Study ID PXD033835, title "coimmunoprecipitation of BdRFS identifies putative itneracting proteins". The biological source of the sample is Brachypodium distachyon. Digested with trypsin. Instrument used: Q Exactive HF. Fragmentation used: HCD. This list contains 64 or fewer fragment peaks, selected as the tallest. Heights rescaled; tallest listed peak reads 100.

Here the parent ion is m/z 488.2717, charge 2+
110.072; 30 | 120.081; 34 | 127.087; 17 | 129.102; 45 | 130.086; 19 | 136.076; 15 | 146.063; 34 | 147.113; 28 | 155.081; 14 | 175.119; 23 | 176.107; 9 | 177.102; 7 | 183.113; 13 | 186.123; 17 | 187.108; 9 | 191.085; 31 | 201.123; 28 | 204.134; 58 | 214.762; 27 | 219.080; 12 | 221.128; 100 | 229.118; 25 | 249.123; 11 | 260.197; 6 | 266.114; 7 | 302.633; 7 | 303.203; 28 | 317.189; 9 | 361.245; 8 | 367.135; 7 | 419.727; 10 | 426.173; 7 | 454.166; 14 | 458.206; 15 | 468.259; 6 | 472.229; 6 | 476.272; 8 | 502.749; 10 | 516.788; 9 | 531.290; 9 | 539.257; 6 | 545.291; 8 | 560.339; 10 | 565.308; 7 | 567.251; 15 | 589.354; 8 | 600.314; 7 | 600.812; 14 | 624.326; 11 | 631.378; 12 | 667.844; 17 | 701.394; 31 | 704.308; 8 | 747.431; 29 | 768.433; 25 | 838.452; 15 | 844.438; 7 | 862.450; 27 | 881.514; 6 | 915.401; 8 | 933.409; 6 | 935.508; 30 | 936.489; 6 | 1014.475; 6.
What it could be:
1) IDSALDTIK	almost certain
Modifications: none
Monoisotopic mass: 974.5284 Da
Precursor mass error: +0.4 ppm
Intensity explained: 22%
Bonds covered: 7 of 8
Protein: Methylenetetrahydrofolate reductase (LOC100846793, I1GLP9)
Protein's organism: Brachypodium distachyon
Precursor neutral mass: 974.529 Da
Peak annotations:
y1-H2O 129.102
y1-NH3 130.086
y1 147.113
a2 201.123
b2 229.118
y2 260.197
y3 361.245
y4 476.272
y5 589.354
y7 747.431
y8-H2O 844.438
y8 862.450
Looks chimeric with: MSGGDHIHAGTVVGK (3+), giving y2 204.134, b2 219.080, y3 303.203, y6 560.339, y7 631.378, y8 768.433